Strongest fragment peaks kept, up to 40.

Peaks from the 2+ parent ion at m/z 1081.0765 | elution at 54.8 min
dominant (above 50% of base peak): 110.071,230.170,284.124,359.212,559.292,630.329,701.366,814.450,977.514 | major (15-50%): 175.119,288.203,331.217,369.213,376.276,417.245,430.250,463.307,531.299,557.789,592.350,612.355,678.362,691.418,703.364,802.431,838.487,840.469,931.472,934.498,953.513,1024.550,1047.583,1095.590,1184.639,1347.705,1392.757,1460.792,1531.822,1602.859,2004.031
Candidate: (+229.16)-EAEAAIYHLQLFEELR
Posterior probability: 99%
Mods: a TMT 6/10/11-plex tag on the N-terminus
Elemental formula: C96[13C]4H154N23[15N]O29
Explained intensity: 65%
From protein: Pyruvate kinase PKM (PKM, P14618)
Position in protein: 384-399
Protein's organism: Homo sapiens
Measured neutral mass: 2160.138 Da
Residues the ladder does not order: L11-E13
Peak annotations: 175.12: y1+, 288.20: y2+, 417.25: y3+, 934.50: y7+, 1047.58: y8+, 1184.64: y9+, 1347.71: y10+, 1460.79: y11+, 1531.82: y12+, 1602.86: y13+, 359.21: b1+, 430.25: b2+, 559.29: b3+, 630.33: b4+, 701.37: b5+, 814.45: b6+, 977.51: b7+, 557.79: b8++, 678.36: b10++, 331.22: a1+, 531.30: a3+, 110.07: immonium H, 230.17: whole tag

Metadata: The sample derives from Homo sapiens. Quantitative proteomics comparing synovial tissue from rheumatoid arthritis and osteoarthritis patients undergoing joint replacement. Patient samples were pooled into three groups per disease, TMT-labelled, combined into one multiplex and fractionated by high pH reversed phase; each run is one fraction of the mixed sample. Recorded for this sample: run type: fraction series; material: synovial tissue; mixed groups: rheumatoid arthritis pools and osteoarthritis pools; extract: high pH reversed-phase peptide fraction. Enzyme used for proteolysis: trypsin. The mass spectrometer used was Q Exactive, with HCD as the fragmentation method.